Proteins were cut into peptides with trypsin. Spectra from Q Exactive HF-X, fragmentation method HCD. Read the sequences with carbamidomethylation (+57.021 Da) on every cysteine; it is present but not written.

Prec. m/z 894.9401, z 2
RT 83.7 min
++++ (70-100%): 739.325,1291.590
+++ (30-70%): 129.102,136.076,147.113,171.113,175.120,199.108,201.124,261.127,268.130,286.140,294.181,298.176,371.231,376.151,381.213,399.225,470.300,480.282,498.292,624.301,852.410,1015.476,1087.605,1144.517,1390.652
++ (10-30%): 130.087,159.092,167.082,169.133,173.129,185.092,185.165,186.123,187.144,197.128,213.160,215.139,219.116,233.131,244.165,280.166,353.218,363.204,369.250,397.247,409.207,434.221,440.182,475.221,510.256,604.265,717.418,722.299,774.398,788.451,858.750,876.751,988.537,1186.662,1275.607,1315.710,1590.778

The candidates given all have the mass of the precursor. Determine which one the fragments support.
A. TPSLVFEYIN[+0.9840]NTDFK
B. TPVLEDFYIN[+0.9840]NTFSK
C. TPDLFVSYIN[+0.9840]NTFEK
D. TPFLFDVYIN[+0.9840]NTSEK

A fits best. Matched b and y ions: 17 for A, 5 for B, 3 for C and 3 for D.

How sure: fairly confident, 95%
Peak assignments:
129.102: y1-H2O+
130.087: y1-NH3+
136.076: imm(Y)
147.113: y1+
167.082: int. PS-H2O
171.113: a2+
173.129: int. SL-CO
185.092: int. PS
185.165: int. LV-CO
199.108: b2+
201.124: int. SL
213.160: int. LV
268.130: b3-H2O+
280.166: int. PSL-H2O
286.140: b3+
294.181: y2+
298.176: int. PSL
371.231: a4+
381.213: b4-H2O+
397.247: int. PSLV
399.225: b4+
409.207: y3+
440.182: int. FEY
470.300: a5+
480.282: b5-H2O+
498.292: b5+
510.256: y4+
624.301: y5+
722.299: y6-NH3+
739.325: y6+
774.398: b7+
852.410: y7+
1015.476: y8+
1144.517: y9+
1291.590: y10+
1390.652: y11+
1590.778: y13+